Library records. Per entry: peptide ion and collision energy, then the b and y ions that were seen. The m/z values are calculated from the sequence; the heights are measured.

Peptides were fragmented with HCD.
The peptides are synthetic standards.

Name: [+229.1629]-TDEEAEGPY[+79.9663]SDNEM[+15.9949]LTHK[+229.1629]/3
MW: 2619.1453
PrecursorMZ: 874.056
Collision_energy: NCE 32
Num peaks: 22
257.171 340 y2++
307.695 230 y3++
331.218 90 b1
364.237 140 y4++
376.276 819 y1
437.755 250 y5++
446.245 320 b2
502.276 110 y6++
513.335 819 y2
559.297 230 y7++
575.287 160 b3
614.382 769 y3
660.327 110 y9++
704.330 390 b4
727.466 410 y4
775.367 500 b5
830.368 130 y11++
858.879 230 y12++
904.410 999 b6
961.431 569 b7
1301.514 140 b9
1503.573 90 b11

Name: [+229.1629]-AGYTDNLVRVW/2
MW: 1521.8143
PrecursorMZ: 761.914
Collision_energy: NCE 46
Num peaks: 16
205.097 110 y1
301.207 270 b1
304.166 80 y2
358.229 280 b2
460.267 90 y3
521.292 370 b3
559.335 40 y4
622.340 190 b4
672.419 50 y5
737.367 999 b5
786.462 280 y6
851.410 789 b6
901.489 30 y7
964.494 120 b7
1002.537 40 y8
1063.562 60 b8

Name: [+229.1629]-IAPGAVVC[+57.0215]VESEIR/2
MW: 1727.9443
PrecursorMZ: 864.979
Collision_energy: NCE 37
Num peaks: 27
175.119 270 y1
288.203 390 y2
343.254 999 b1
414.291 759 b2
417.246 20 y3
504.278 240 y4
511.344 10 b3
568.366 50 b4
633.320 40 y5
639.403 170 b5
658.337 20 y12++
693.856 10 y13++
732.389 40 y6
738.471 170 b6
837.540 110 b7
892.419 80 y7
991.488 90 y8
997.570 60 b8
1090.556 50 y9
1096.639 20 b9
1161.593 30 y10
1218.615 70 y11
1225.681 30 b10
1315.667 490 y12
1386.705 280 y13
1441.756 20 b12
1554.840 20 b13

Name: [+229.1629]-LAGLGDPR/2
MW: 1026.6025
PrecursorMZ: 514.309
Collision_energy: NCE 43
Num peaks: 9
175.119 460 y1
272.172 999 y2
343.254 180 b1
414.291 80 b2
471.313 100 b3
584.397 40 b4
641.418 40 b5
685.363 10 y7
756.445 150 b6

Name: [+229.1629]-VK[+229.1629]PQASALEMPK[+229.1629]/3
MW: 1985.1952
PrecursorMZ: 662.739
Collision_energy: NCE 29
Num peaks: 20
237.168 110 y2++
302.688 50 y3++
329.239 60 b1
343.752 230 b2++
376.276 90 y1
456.308 130 b4++
473.328 999 y2
491.826 200 b5++
535.342 270 b6++
570.861 519 b7++
604.369 180 y3
627.403 400 b8++
650.860 20 y10++
686.497 20 b2
691.924 400 b9++
733.412 90 y4
757.444 200 b10++
829.489 30 y11++
846.496 40 y5
917.533 20 y6

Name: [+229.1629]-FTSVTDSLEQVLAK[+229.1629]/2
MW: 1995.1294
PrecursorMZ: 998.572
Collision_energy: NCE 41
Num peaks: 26
376.276 839 y1
377.239 699 b1
447.313 789 y2
478.286 539 b2
560.397 699 y3
565.318 859 b3
659.465 280 y4
664.387 539 b4
765.434 220 b5
787.524 200 y5
880.461 999 b6
916.567 140 y6
967.493 569 b7
1029.651 50 y7
1080.578 220 b8
1116.683 140 y8
1209.620 400 b9
1231.710 40 y9
1332.757 70 y10
1337.679 280 b10
1431.826 10 y11
1436.747 80 b11
1518.858 20 y12
1549.831 20 b12
1619.905 20 y13
1620.868 10 b13

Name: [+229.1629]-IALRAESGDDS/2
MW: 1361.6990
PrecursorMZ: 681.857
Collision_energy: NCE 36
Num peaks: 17
106.050 20 y1
221.077 70 y2
343.254 150 b1
377.760 20 b5++
393.125 10 y4
414.291 110 b2
442.282 170 b6++
480.157 20 y5
485.798 30 b7++
514.309 30 b8++
527.375 80 b3
571.822 819 b9++
629.335 999 b10++
683.477 10 b4
836.338 10 y8
949.422 20 y9
1020.459 100 y10

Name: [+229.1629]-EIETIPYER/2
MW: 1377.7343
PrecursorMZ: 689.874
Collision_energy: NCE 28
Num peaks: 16
175.119 999 y1
304.162 50 y2
359.213 639 b1
467.225 20 y3
472.297 250 b2
564.278 360 y4
601.339 380 b3
677.362 100 y5
702.387 659 b4
778.409 280 y6
815.471 799 b5
907.452 210 y7
912.524 10 b6
1020.536 230 y8
1075.587 50 b7
1204.630 160 b8

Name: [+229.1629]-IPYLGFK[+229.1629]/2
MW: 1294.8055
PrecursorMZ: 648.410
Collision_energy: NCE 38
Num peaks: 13
343.254 959 b1
376.276 180 y1
440.307 20 b2
477.287 30 y6++
523.344 90 y2
580.366 370 y3
603.370 50 b3
693.450 220 y4
716.454 50 b4
773.476 20 b5
856.513 100 y5
920.544 20 b6
953.566 999 y6

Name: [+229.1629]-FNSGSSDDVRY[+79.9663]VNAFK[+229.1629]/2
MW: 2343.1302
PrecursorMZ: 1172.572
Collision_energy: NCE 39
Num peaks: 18
376.276 999 y1
377.239 529 b1
491.282 410 b2
523.344 450 y2
578.314 130 b3
594.381 310 y3
635.335 190 b4
653.350 380 y8++
708.424 310 y4
710.863 200 y9++
722.367 270 b5
807.493 150 y5
875.885 140 b13++
924.426 589 b7
927.435 150 y14++
984.457 350 y15++
1039.453 879 b8
1305.692 370 y8

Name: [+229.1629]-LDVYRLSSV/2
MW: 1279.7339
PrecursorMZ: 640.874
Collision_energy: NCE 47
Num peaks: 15
118.086 90 y1
205.118 190 y2
292.150 30 y3
343.254 240 b1
438.761 90 b5++
458.281 999 b2
495.303 10 b6++
538.819 10 b7++
557.350 470 b3
561.336 30 y5
582.335 20 b8++
720.413 140 b4
724.399 170 y6
823.467 160 y7
938.494 50 y8

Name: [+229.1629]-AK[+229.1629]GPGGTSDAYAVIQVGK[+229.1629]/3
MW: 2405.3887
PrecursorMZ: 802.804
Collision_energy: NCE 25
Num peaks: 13
376.276 166 y1
433.297 500 y2
532.366 333 y3
615.348 333 b9++
650.867 166 b10++
660.424 333 y4
732.398 333 b11++
767.917 666 b12++
773.508 333 y5
817.451 999 b13++
873.993 500 b14++
938.022 333 b15++
987.557 166 b16++

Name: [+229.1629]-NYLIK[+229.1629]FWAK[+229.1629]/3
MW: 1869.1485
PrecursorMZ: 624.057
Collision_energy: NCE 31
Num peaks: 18
344.213 318 b1
376.276 454 y1
447.313 636 y2
507.276 272 b2
545.855 954 b5++
569.363 500 y5++
619.389 999 b6++
620.361 363 b3
625.905 318 y6++
633.392 590 y3
682.447 409 y7++
712.429 636 b7++
733.445 272 b4
747.947 363 b8++
763.979 590 y8++
780.461 590 y4
1090.703 91 b5
1137.719 91 y5